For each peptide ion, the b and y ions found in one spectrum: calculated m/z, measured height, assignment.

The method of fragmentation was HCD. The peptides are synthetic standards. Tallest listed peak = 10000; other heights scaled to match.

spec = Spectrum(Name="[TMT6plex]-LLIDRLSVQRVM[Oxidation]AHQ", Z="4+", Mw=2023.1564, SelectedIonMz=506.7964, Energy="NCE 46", peak_list={
    147.076: (10000, "y1"),
    284.135: (2115, "y2"),
    343.254: (7500, "b1"),
    355.172: (385, "y3"),
    420.779: (4038, "b5²⁺"),
    456.338: (9038, "b2"),
    475.303: (5962, "b10³⁺"),
    477.321: (577, "b6²⁺"),
    508.326: (1731, "b11³⁺"),
    520.837: (3462, "b7²⁺"),
    557.338: (769, "b12³⁺"),
    569.422: (3076, "b3"),
    570.371: (2307, "b8²⁺"),
    634.400: (2886, "b9²⁺"),
    684.449: (5000, "b4"),
    712.451: (385, "b10²⁺"),
    761.985: (385, "b11²⁺"),
    1267.794: (192, "b9")
})

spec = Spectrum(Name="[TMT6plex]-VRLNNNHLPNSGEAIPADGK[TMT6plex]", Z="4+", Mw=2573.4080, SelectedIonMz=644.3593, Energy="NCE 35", peak_list={
    358.711: (4329, "y5²⁺"),
    376.276: (1343, "y1"),
    397.570: (298, "b8³⁺"),
    415.253: (149, "y6²⁺"),
    433.297: (3582, "y2"),
    467.935: (597, "b10³⁺"),
    470.780: (448, "b6²⁺"),
    496.946: (298, "b11³⁺"),
    515.953: (895, "b12³⁺"),
    539.309: (4329, "b7²⁺"),
    548.324: (3284, "y3"),
    558.967: (4180, "b13³⁺"),
    582.646: (2239, "b14³⁺"),
    595.851: (5972, "b8²⁺"),
    619.361: (2686, "y4"),
    701.399: (746, "b10²⁺"),
    716.414: (10000, "y5"),
    744.915: (448, "b11²⁺"),
    773.426: (597, "b12²⁺"),
    837.947: (4180, "b13²⁺"),
    873.466: (4626, "b14²⁺"),
    930.008: (448, "b15²⁺"),
    940.553: (298, "b6"),
    1077.611: (746, "b7"),
    1190.696: (2239, "b8")
})

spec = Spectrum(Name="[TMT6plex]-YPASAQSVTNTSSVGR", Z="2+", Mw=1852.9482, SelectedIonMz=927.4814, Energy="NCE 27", peak_list={
    175.119: (300, "y1"),
    331.209: (200, "y3"),
    393.234: (10000, "b1"),
    418.241: (100, "y4"),
    490.286: (200, "b2"),
    505.273: (200, "y5"),
    561.323: (500, "b3"),
    648.355: (400, "b4"),
    719.393: (400, "b5"),
    731.368: (1700, "y15²⁺"),
    821.411: (500, "y8"),
    847.451: (500, "b6"),
    920.480: (600, "y9"),
    934.483: (300, "b7"),
    1007.512: (500, "y10"),
    1135.570: (300, "y11"),
    1206.607: (300, "y12"),
    1293.639: (200, "y13"),
    1461.729: (2100, "y15")
})

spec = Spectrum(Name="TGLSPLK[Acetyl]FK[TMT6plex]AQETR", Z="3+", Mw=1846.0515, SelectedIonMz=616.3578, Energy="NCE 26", peak_list={
    159.076: (500, "b2"),
    175.119: (100, "y1"),
    272.160: (900, "b3"),
    276.167: (400, "y2"),
    359.193: (900, "b4"),
    405.209: (100, "y3"),
    481.285: (400, "y6²⁺"),
    533.268: (100, "y4"),
    554.819: (1400, "y7²⁺"),
    604.305: (300, "y5"),
    639.872: (1000, "y8²⁺"),
    696.414: (600, "y9²⁺"),
    744.940: (10000, "y10²⁺"),
    788.456: (5298, "y11²⁺"),
    844.998: (800, "y12²⁺"),
    873.509: (400, "y13²⁺")
})

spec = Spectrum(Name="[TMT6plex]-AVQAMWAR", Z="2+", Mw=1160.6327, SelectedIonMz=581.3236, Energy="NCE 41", peak_list={
    175.119: (7700, "y1"),
    246.156: (1500, "y2"),
    282.142: (100, "y4²⁺"),
    301.207: (5200, "b1"),
    400.276: (3501, "b2"),
    432.235: (900, "y3"),
    528.334: (7402, "b3"),
    563.276: (700, "y4"),
    599.371: (10000, "b4"),
    634.313: (1000, "y5"),
    730.412: (4199, "b5"),
    762.372: (1100, "y6"),
    861.440: (1300, "y7"),
    916.491: (300, "b6")
})

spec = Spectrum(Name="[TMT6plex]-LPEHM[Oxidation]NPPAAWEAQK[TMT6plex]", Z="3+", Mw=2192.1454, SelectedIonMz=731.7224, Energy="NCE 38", peak_list={
    343.254: (5898, "b1"),
    353.708: (10000, "b4²⁺"),
    376.276: (5200, "y1"),
    427.226: (4399, "b5²⁺"),
    440.307: (400, "b2"),
    484.247: (6001, "b6²⁺"),
    504.334: (3799, "y2"),
    532.773: (3101, "b7²⁺"),
    565.314: (800, "y8²⁺"),
    569.350: (7300, "b3"),
    575.371: (7202, "y3"),
    613.840: (4099, "y9²⁺"),
    616.818: (700, "b9²⁺"),
    704.414: (3999, "y4"),
    706.409: (3201, "b4"),
    853.444: (600, "b5"),
    890.493: (2600, "y5"),
    961.530: (1400, "y6"),
    967.487: (900, "b6"),
    1032.568: (700, "y7"),
    1129.620: (1801, "y8"),
    1226.673: (700, "y9")
})

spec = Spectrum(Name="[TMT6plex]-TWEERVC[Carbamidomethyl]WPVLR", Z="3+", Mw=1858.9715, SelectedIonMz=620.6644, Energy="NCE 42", peak_list={
    175.119: (10000, "y1"),
    242.666: (300, "y4²⁺"),
    288.203: (900, "y2"),
    331.218: (2100, "b1"),
    387.271: (400, "y3"),
    466.245: (1600, "b5²⁺"),
    484.324: (5498, "y4"),
    515.780: (600, "b6²⁺"),
    517.297: (1899, "b2"),
    543.305: (1200, "y8²⁺"),
    595.795: (3999, "b7²⁺"),
    607.827: (2900, "y9²⁺"),
    646.340: (3201, "b3"),
    670.404: (1700, "y5"),
    688.835: (2200, "b8²⁺"),
    737.361: (1600, "b9²⁺"),
    765.388: (600, "y11²⁺"),
    775.382: (1200, "b4"),
    786.895: (1200, "b10²⁺"),
    830.434: (2700, "y6"),
    843.437: (700, "b11²⁺"),
    929.503: (1500, "y7")
})

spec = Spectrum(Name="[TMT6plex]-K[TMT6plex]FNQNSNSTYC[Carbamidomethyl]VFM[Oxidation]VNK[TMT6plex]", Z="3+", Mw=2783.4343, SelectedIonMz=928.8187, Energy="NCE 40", peak_list={
    294.218: (800, "b1²⁺"),
    367.752: (600, "b2²⁺"),
    376.276: (7002, "y1"),
    424.773: (2500, "b3²⁺"),
    488.803: (2500, "b4²⁺"),
    490.319: (10000, "y2"),
    545.824: (6001, "b5²⁺"),
    587.428: (3701, "b1"),
    589.387: (6401, "y3"),
    646.362: (8701, "b7²⁺"),
    689.878: (5698, "b8²⁺"),
    734.497: (1200, "b2"),
    736.422: (1000, "y4"),
    740.401: (4500, "b9²⁺"),
    821.933: (1899, "b10²⁺"),
    883.491: (1200, "y5"),
    901.948: (1700, "b11²⁺"),
    951.483: (300, "b12²⁺"),
    976.598: (1700, "b4"),
    982.559: (400, "y6"),
    1090.641: (2500, "b5"),
    1142.590: (300, "y7"),
    1177.673: (1000, "b6"),
    1291.716: (1700, "b7"),
    1305.653: (300, "y8"),
    1378.748: (500, "b8"),
    1479.796: (400, "b9"),
    1642.859: (300, "b10")
})